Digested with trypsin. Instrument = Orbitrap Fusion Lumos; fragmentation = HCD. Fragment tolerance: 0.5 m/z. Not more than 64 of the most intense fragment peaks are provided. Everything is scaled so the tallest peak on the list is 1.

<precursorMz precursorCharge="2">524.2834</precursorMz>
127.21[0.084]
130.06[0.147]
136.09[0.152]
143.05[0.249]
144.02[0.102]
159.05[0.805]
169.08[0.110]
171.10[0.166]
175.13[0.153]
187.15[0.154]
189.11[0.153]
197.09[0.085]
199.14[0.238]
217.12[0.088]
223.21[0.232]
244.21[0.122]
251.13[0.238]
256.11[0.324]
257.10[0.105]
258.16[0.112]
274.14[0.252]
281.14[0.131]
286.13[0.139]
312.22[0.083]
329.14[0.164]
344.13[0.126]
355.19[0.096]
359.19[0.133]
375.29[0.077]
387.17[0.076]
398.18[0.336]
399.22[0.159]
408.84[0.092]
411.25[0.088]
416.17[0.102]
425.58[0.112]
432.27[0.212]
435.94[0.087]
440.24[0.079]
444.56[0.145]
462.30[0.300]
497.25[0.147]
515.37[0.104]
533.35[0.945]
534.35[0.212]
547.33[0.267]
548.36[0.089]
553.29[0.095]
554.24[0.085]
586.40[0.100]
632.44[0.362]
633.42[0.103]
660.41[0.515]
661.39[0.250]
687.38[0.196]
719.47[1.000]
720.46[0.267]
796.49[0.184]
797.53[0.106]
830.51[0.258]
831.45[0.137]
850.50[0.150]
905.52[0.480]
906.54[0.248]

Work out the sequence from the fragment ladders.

Precursor m/z 524.2834, charge 2+, neutral mass 1046.552 Da.

y-ion series, C-terminus onward, starting at 19.018 (water plus a proton):
y1 175.13: +156.11 = R
y2 274.14: +99.01 = V
y3 375.29: +101.15 = T
y4 462.30: +87.01 = S
y5 533.35: +71.05 = A
y6 632.44: +99.09 = V
y7 719.47: +87.03 = S
y8 905.52: +186.05 = W
From the last y ion to the intact peptide (MH+): 142.04 = perhaps A + A

b ladder, read from the N-terminal end, beginning with a proton (1.007):
b(n) 143.05: +142.04 = perhaps A + A
b(n) 329.14: +186.09 = W
b(n) 416.17: +87.03 = S
b(n) 586.40: +170.23 = a gap (could be A + V, or G + L/I, in either order)

These steps get as far as [142.04]WSVASTVR, leaving the gaps open.

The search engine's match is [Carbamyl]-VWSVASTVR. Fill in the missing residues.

142.04 = [Carbamyl]-V (calculated 142.074)
Whole peptide: calculated 1046.551 Da, measured 1046.552.

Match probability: 85%
Peak labels:
719.47 y7
533.35 y5
159.05 W immonium
905.52 y8
632.44 y6
398.18 b3-H2O
256.11 y2-H2O
462.30 y4
720.46 y7 iso1
274.14 y2
143.05 b1
906.54 y8 iso1
534.35 y5 iso1
329.14 b2
175.13 y1
497.25 b4-H2O
633.42 y6 iso1
416.17 b3
586.40 b5
375.29 y3